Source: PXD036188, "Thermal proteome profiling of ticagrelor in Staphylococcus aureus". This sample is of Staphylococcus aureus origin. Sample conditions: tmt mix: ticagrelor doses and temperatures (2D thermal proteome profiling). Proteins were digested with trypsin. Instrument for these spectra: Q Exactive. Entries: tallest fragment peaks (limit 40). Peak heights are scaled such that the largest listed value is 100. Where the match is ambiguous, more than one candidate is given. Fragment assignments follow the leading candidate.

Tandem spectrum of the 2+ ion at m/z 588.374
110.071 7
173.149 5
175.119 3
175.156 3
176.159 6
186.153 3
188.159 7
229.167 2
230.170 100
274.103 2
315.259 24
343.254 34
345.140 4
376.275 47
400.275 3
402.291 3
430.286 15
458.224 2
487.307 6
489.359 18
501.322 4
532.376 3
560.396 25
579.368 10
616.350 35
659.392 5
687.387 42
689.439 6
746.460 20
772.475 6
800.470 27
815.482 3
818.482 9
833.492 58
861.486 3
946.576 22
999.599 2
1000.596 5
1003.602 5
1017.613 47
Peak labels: y1 376.28; y2 489.36; y3 560.40; y4 689.44; y5 746.46; y6 833.49; b1 343.25; b2 430.29; b3 487.31; b4 616.35; b5 687.39; b6 800.47; y6-18 815.48; a1 315.26; a2 402.29; a5 659.39; a6 772.48; p-18^2 579.37; int(SGE) 274.10; int(SGEA) 345.14; intact tag 230.17
Putative peptide: [TMT6plex]-LSGEAIK[TMT6plex]
Assignment confidence: 0.99
Close rivals: none
Formula: C47[13C]8H96N10[15N]2O15 | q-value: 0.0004